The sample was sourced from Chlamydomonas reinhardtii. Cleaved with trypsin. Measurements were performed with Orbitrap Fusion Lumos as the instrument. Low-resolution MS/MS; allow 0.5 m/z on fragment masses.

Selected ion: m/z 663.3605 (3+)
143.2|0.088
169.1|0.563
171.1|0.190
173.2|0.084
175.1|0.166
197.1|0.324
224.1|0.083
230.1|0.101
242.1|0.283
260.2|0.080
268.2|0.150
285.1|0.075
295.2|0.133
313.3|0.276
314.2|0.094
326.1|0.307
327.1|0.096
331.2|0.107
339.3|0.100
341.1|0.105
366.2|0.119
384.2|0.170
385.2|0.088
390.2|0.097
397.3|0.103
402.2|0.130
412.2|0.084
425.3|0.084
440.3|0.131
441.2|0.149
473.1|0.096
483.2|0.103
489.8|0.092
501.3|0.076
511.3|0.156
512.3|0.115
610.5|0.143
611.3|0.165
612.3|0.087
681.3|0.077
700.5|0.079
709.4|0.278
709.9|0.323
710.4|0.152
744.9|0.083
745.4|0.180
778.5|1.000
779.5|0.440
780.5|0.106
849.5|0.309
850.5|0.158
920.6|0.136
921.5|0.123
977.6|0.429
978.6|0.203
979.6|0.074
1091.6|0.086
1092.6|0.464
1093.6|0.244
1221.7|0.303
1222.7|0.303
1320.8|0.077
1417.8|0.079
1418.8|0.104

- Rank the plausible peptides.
  AASTAVAPVENGAAPAVAHKR, high

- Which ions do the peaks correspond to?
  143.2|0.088 b2
169.1|0.563 ?
171.1|0.190 ?
173.2|0.084 ?
175.1|0.166 y1
197.1|0.324 ?
224.1|0.083 ?
230.1|0.101 b3
242.1|0.283 ?
260.2|0.080 ?
268.2|0.150 ?
285.1|0.075 y2-H2O
295.2|0.133 ?
313.3|0.276 b4-H2O
314.2|0.094 ?
326.1|0.307 ?
327.1|0.096 ?
331.2|0.107 b4
339.3|0.100 ?
341.1|0.105 ?
366.2|0.119 ?
384.2|0.170 b5-H2O
385.2|0.088 ?
390.2|0.097 ?
397.3|0.103 ?
402.2|0.130 b5
412.2|0.084 ?
425.3|0.084 y8 2+
440.3|0.131 y3
441.2|0.149 ?
473.1|0.096 y14 3+
483.2|0.103 b6-H2O
489.8|0.092 y10 2+
501.3|0.076 b6
511.3|0.156 y4
512.3|0.115 ?
610.5|0.143 ?
611.3|0.165 ?
612.3|0.087 ?
681.3|0.077 ?
700.5|0.079 ?
709.4|0.278 ?
709.9|0.323 ?
710.4|0.152 ?
744.9|0.083 ?
745.4|0.180 ?
778.5|1.000 y7
779.5|0.440 y7 M+1
780.5|0.106 ?
849.5|0.309 y8
850.5|0.158 y8 M+1
920.6|0.136 y9
921.5|0.123 ?
977.6|0.429 y10
978.6|0.203 y10 M+1
979.6|0.074 ?
1091.6|0.086 y11
1092.6|0.464 ?
1093.6|0.244 ?
1221.7|0.303 ?
1222.7|0.303 ?
1320.8|0.077 ?
1417.8|0.079 ?
1418.8|0.104 ?